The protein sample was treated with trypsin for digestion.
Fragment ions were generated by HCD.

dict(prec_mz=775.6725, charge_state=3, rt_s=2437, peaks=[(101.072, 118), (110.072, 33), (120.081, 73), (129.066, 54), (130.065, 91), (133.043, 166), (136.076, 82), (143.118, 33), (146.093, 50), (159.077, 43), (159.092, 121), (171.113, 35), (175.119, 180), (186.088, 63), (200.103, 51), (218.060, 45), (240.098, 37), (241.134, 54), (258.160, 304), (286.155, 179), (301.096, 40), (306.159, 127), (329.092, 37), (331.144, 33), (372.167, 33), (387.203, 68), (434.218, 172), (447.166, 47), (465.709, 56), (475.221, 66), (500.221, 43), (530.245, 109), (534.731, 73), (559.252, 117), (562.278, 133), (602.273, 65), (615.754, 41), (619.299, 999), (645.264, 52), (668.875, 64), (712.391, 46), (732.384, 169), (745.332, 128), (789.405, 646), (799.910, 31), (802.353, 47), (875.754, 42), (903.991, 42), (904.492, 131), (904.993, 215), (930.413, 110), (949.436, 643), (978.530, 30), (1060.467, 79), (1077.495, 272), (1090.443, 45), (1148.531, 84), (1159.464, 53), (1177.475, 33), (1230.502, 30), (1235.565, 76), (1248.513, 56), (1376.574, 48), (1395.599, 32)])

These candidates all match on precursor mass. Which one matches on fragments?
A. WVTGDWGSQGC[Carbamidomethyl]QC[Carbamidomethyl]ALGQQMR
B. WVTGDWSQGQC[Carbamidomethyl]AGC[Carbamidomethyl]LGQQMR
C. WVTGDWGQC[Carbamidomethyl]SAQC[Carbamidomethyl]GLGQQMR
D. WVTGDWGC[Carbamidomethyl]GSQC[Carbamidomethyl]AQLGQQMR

Option C: WVTGDWGQC[Carbamidomethyl]SAQC[Carbamidomethyl]GLGQQMR. Count of matched b and y ions: 11 for A, 13 for B, 23 for C and 11 for D.

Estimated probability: 0.99
Fragment matches:
imm Q 101.072
imm C(cam) 133.043
internal GL-CO 143.118
internal TG 159.077
imm W 159.092
internal GL 171.113
y1 175.119
internal GQ 186.088
internal AQ 200.103
internal C[Carbamidomethyl]G 218.060
a2 258.160
b2 286.155
y2 306.159
internal C[Carbamidomethyl]GL 331.144
internal WGQ 372.167
b3 387.203
y3 434.218
internal QC[Carbamidomethyl]SA 447.166
y8++ 475.221
b5 559.252
y4 562.278
y5-NH3 602.273
y5 619.299
y6 732.384
b6 745.332
y7 789.405
b7 802.353
b8 930.413
y8 949.436
y9-NH3 1060.467
y9 1077.495
b9 1090.443
y10 1148.531
b10-H2O 1159.464
b10 1177.475
b11-H2O 1230.502
y11 1235.565
b11 1248.513
b12 1376.574
y12 1395.599